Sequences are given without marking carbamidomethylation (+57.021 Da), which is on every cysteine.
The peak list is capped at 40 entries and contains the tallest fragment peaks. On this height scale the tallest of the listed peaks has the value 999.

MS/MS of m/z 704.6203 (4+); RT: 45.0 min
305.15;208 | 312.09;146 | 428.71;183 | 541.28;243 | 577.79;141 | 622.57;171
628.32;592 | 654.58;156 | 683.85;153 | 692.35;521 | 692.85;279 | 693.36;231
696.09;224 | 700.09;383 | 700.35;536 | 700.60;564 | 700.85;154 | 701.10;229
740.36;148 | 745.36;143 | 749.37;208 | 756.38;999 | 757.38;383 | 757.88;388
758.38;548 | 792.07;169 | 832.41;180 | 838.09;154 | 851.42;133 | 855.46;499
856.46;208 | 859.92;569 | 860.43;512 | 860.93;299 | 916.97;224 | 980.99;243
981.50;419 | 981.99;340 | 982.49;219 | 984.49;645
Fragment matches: 756.38 (y7), 984.49 (y9), 628.32 (y6), 859.92 (b16++), 758.38 (b14++), 700.35 (p-H2O++++), 855.46 (y8), 981.50 (b18++), 757.38 (y7 13C), 692.85 (b13++), 541.28 (y5), 916.97 (b17++), 856.46 (y8 13C), 305.15 (y3), 792.07 (y22+++), 654.58 (b18+++), 838.09 (b23+++), 683.85 (b13-NH3++ or b13-H2O++), 312.09 (b3-H2O), 745.36 (y14++), 577.79 (y11++), 851.42 (b16-NH3++ or b16-H2O++)
Possible peptides:
1. EAEIKNGRLAMIGMFGLEVQSHVTGK (confident)
Modified residues: none | Elemental formula: C122H203N35O37S2 | Calculated monoisotopic mass: 2814.4521 Da | Precursor error: +0.0 ppm | Matched intensity: 59% | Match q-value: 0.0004 | Order not fixed by the main ion series: E1-I4, K5-I12, H22-V23, T24-K26

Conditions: organism=Euglena gracilis. The proteins were cleaved with trypsin. Expect fragment mass errors of up to 0.5 m/z.